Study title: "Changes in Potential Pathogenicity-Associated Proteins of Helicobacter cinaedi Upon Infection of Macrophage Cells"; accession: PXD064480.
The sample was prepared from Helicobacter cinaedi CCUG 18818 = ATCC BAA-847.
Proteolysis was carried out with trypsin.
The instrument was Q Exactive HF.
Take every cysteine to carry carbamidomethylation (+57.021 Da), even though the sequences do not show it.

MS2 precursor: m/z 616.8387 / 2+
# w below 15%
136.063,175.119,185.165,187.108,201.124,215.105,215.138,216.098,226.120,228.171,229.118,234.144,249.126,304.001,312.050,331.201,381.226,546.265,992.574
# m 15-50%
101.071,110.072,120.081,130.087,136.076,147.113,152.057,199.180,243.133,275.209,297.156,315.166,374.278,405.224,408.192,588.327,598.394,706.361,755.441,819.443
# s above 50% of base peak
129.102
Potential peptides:
1. VSQVIANIM[Oxidation]NK: very high
PTMs: oxidation on M9 | Elemental formula: C52H93N15O17S | Error: +2.7 ppm | Matched intensity: 38% | Backbone bonds with an ion: 6 of 10 | Observed mass: 1231.663 Da | Residues the ladder does not order: V1-S2, A6-I8, M9-N10
Fragment ions:
mz,ion
101.071,imm. Q
129.102,y1-H2O
130.087,y1-NH3
147.113,y1
187.108,b2
297.156,b3-H2O
315.166,b3
408.192,y3
706.361,y6
755.441,y7-CH4SO
819.443,y7